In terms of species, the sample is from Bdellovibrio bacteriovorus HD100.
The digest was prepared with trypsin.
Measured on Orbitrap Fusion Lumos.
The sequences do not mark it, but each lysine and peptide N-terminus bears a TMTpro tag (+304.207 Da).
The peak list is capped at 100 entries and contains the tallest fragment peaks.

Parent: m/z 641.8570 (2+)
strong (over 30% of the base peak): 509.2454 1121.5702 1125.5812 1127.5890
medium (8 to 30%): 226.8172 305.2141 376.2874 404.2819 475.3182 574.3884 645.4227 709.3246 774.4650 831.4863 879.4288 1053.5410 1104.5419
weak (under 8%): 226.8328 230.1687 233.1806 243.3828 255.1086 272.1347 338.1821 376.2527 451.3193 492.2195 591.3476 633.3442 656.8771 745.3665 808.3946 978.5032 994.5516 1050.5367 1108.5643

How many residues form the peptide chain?
Its length is 9 residues.

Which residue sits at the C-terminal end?
R, that is, arginine.

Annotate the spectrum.
509.2454 = y4; 709.3246 = y6; 808.3946 = y7; 879.4288 = y8; 404.2819 = b1; 475.3182 = b2; 574.3884 = b3; 645.4227 = b4; 774.4650 = b5; 831.4863 = b6; 994.5516 = b7; 272.1347 = y2-NH3; 492.2195 = y4-NH3; 376.2874 = a1; 633.3442 = prec-NH3^2; 305.2141 = cleaved tag

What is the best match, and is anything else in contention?
VAVAEGYNR - 99%

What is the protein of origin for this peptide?
Protein translocase subunit SecD (secD, Q6MKZ2), residues 489 to 497.

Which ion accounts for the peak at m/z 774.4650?
Ion b5 is the peak at m/z 774.4650: the first 5 residues (VAVAE), charge 1+.